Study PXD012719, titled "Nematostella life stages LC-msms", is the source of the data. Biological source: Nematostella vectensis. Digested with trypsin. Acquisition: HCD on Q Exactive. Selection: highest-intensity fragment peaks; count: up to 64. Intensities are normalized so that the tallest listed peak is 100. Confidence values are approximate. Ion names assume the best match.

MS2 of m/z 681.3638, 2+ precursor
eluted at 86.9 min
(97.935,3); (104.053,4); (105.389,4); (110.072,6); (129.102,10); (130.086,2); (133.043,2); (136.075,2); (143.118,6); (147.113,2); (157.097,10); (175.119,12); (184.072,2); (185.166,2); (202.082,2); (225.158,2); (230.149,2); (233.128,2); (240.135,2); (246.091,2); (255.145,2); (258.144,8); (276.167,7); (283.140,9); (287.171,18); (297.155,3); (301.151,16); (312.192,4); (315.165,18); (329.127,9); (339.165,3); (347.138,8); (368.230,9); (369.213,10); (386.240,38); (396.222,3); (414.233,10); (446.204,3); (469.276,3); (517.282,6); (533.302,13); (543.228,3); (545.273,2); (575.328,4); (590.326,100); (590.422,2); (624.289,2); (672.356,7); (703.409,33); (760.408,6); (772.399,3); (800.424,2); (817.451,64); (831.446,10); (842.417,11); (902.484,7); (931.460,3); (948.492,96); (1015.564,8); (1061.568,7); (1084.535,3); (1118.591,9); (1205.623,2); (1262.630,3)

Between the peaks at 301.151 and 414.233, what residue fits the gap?
With a residue mass of 113.084, leucine or isoleucine (L/I) matches the gap of 113.082.

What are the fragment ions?
175.119 y(1)
276.167 y(2)
533.302 y(5)
590.326 y(6)
703.409 y(7)
817.451 y(8)
948.492 y(9)
1061.568 y(10)
1118.591 y(11)
1205.623 y(12)
1262.630 y(13)
157.097 b(2)
301.151 b(4)
414.233 b(5)
545.273 b(6)
772.399 b(8)
800.424 y(8)-NH3
931.460 y(9)-NH3
283.140 b(4)-H2O
396.222 b(5)-H2O
129.102 a(2)
386.240 a(5)
517.282 a(6)
672.356 p-H2O++
184.072 int(GSG-H2O)
202.082 int(GSG)
240.135 int(SGI-H2O)
246.091 int(MN)
258.144 int(SGI)
315.165 int(GSGI)
104.053 imm(M)

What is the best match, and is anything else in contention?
{"VGSGIMNLGGSLTR": "99%"}